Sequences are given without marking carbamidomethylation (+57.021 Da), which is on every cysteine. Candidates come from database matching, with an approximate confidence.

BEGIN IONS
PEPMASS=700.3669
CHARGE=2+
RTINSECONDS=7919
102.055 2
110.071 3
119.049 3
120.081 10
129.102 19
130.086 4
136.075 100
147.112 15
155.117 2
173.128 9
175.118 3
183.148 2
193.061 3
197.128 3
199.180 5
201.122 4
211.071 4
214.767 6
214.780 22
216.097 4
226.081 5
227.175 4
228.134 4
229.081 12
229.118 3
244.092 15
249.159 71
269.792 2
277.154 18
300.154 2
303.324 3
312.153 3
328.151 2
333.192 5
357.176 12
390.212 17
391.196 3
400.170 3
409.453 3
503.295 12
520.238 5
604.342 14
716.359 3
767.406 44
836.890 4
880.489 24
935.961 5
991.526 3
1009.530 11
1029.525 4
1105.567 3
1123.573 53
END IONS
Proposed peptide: YLNEIYTLGWK, 99%
Modified residues: none; Formula: C68H98N14O18; Error: +0.6 ppm; Neutral mass: 1398.719 Da; Order not shown by the fragments: Y1-L2
Peaks accounted for:
136.075  immonium Y
249.159  a_2+
1123.573  y_9+
767.406  y_6+
880.489  y_7+
129.102  y_1-H2O+
277.154  b_2+
390.212  y_3+
244.092  internal-NE
147.112  y_1+
604.342  y_5+
503.295  y_4+
357.176  internal-LNE
1009.530  y_8+
333.192  y_2+
226.081  internal-NE-H2O
520.238  b_4+
228.134  internal-LN
130.086  y_1-NH3+
216.097  internal-NE-CO
391.196  b_3+
991.526  y_8-H2O+
1105.567  y_9-H2O+
102.055  immonium E

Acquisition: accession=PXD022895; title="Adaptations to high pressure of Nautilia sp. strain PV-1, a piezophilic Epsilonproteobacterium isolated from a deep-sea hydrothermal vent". Derived from Nautilia sp. PV-1. The proteins underwent trypsin digestion. MS instrument: Q Exactive HF.